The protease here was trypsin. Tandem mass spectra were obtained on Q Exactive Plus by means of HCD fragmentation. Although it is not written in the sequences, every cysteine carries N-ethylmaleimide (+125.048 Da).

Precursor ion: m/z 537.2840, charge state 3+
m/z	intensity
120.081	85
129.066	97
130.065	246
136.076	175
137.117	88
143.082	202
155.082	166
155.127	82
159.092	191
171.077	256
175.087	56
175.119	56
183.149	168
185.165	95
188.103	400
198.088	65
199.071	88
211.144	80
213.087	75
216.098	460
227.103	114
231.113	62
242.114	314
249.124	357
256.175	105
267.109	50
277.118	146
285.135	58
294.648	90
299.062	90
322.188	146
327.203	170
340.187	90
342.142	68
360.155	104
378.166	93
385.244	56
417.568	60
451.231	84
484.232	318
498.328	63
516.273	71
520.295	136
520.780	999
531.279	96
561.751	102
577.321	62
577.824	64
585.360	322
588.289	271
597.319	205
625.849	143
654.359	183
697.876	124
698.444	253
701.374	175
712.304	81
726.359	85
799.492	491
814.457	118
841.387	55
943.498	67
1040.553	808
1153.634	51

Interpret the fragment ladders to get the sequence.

Since the precursor at m/z 537.2840 has charge 3+, its neutral mass is 1608.830 Da.

Starting from water plus a proton (19.018), the y series reads from the C-terminus:
y1 175.119: +156.101 = R
y2 322.188: +147.069 = F
y3 451.231: +129.043 = possibly E
y4 588.289: +137.058 = H
y5 701.374: +113.085 = L/I
y6 814.457: +113.083 = L/I
y7 943.498: +129.041 = E
y8 1040.553: +97.055 = P
y9 1153.634: +113.081 = L/I
Remaining mass between the last y ion and MH+: 456.20 = residues not identified by this step

b ladder, read from the N-terminal end, beginning with a proton (1.007):
b2 216.098: +215.091 = possibly N + T, or Q + S
b4 360.155: +144.057 = possibly G + S

Across the two ladders, b 360.155 to the complement of y 1153.634: 97.06 = P

Together the steps give {215.091}{144.057}PLPELLH{129.043}FR, with each open stretch written as its mass. Any L could be I.

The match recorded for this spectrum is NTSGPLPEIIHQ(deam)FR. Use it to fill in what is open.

NT accounts for the 215.091 gap (calc. 215.091).
SG accounts for the 144.057 gap (calc. 144.053).
Q(deam) accounts for the 129.043 gap (calc. 129.043).
The whole peptide comes to 1608.826 Da, against 1608.830 measured.

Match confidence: firm, 99%
Annotated peaks:
| m/z | ion |
|---|---|
| 175.119 | y1 |
| 322.188 | y2 |
| 451.231 | y3 |
| 588.289 | y4 |
| 294.648 | y4 2+ |
| 701.374 | y5 |
| 814.457 | y6 |
| 943.498 | y7 |
| 1040.553 | y8 |
| 520.780 | y8 2+ |
| 1153.634 | y9 |
| 577.321 | y9 2+ |
| 625.849 | y10 2+ |
| 654.359 | y11 2+ |
| 697.876 | y12 2+ |
| 216.098 | b2 |
| 360.155 | b4 |
| 198.088 | b2-H2O |
| 199.071 | b2-NH3 |
| 342.142 | b4-H2O |
| 188.103 | a2 |
| 531.279 | precursor-H2O 3+ |
| 155.082 | int(GP) |
| 183.149 | int(PL-CO) |
| 211.144 | int(PL) |
| 227.103 | int(PE) |
| 242.114 | int(SGP) |
| 249.124 | int(Q(deam)F-CO) |
| 267.109 | int(HQ(deam)) |
| 277.118 | int(Q(deam)F) |
| 340.187 | int(LPE) |
| 120.081 | F immonium |
| 577.824 | y9 2+ 13C |